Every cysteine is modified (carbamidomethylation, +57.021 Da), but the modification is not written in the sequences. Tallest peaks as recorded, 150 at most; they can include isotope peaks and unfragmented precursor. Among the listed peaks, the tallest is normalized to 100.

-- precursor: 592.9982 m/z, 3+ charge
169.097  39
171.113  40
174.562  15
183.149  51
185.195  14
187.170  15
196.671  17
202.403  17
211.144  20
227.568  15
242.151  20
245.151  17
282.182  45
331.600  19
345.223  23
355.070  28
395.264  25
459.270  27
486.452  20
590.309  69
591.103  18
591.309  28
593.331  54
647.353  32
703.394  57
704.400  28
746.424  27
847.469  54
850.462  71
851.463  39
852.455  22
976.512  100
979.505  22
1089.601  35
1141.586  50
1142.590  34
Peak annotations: 345.223 = y_3 | 459.270 = y_4 | 590.309 = y_5 | 703.394 = y_6 | 850.462 = y_7 | 1141.586 = y_9 | 171.113 = b_2 | 242.151 = b_3 | 282.182 = internal LAP | 395.264 = internal PALL | 591.309 = y_5+i | 704.400 = y_6+i | 851.463 = y_7+i | 1142.590 = y_9+i
Peptide call: GLAPALLYQFLMNGIR (99%)
Modified residues: none
Formula: C83H133N21O20S
Calculated monoisotopic mass: 1775.9756 Da
Mass error: -1.6 ppm
Explained intensity: 46%
Bonds covered: 8 of 15
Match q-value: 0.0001
Protein match: Solute carrier family 25 member 35 (SLC25A35, Q3KQZ1)
Residues: 65-80
Taxon: Homo sapiens
Order taken from the database: G1-L2, P4-L7, Y8-Q9, G14-R16

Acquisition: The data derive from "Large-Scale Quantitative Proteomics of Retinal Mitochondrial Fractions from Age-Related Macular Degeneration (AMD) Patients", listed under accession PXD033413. The biological material was derived from Homo sapiens. The sample: material: retinal pigment epithelium, organelle-enriched fraction; clinical group: early AMD (Minnesota Grading System stage 2). Digestion of the proteins employed trypsin. Measured on Orbitrap Fusion Lumos.